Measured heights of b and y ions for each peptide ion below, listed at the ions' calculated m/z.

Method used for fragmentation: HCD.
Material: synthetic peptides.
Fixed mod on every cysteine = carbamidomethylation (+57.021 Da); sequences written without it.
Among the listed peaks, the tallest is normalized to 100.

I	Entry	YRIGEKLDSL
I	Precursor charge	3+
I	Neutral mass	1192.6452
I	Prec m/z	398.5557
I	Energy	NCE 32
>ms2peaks
132.102:100 y1;219.134:16 y2;320.172:61 b2;374.211:12 b6 2+;430.753:25 b7 2+;433.256:9 b3;488.267:27 b8 2+;490.277:18 b4;531.783:18 b9 2+;619.320:95 b5;
747.415:47 b6;860.499:16 b7